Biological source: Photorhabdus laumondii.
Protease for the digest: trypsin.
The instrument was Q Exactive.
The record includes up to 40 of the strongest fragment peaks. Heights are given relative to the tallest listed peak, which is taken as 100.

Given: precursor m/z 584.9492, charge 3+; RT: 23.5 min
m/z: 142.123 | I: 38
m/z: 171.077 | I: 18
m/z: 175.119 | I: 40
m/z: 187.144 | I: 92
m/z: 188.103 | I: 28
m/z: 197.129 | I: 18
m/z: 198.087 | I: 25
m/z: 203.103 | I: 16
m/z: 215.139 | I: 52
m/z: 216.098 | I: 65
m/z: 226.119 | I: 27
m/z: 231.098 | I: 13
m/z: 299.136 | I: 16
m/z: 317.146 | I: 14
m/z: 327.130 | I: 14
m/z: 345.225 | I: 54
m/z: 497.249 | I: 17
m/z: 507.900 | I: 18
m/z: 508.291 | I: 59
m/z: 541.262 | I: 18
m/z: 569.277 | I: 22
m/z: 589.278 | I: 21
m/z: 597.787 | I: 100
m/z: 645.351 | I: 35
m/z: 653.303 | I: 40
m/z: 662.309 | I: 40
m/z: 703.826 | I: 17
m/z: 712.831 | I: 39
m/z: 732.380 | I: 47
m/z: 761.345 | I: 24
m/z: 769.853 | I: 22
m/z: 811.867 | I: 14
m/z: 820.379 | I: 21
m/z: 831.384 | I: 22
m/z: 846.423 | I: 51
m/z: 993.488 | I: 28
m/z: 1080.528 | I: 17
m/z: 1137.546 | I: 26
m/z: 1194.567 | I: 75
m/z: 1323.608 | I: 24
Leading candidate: ITNTEGGSFNSHYGIR, probability 99%
Mods: none; Monoisotopic mass: 1751.8227 Da; Mass error: +1.7 ppm; Intensity explained: 90%; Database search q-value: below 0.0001; Protein: Metalloprotease PmbA (pmbA, A0A6L9JWN0); Position in protein: 151-166; Species: Photorhabdus laumondii
Identified fragments: 175.119 is y1 | 187.144 is a2 | 188.103 is internal TN-CO | 197.129 is b2-H2O | 198.087 is internal TN-H2O | 203.103 is internal TE-CO | 215.139 is b2 | 216.098 is internal TN | 231.098 is internal TE | 299.136 is internal TNT-H2O | 317.146 is internal TNT | 345.225 is y3 | 497.249 is y8++ | 508.291 is y4 | 541.262 is b5-H2O | 569.277 is y10++ | 589.278 is y11-NH3++ | 597.787 is y11++ | 645.351 is y5 | 653.303 is y12-H2O++ | 662.309 is y12++ | 703.826 is y13-H2O++ | 712.831 is y13++ | 732.380 is y6 | 761.345 is y14-NH3++ | 769.853 is y14++ | 811.867 is y15-NH3++ | 820.379 is y15++ | 846.423 is y7 | 993.488 is y8 | 1080.528 is y9 | 1137.546 is y10 | 1194.567 is y11 | 1323.608 is y12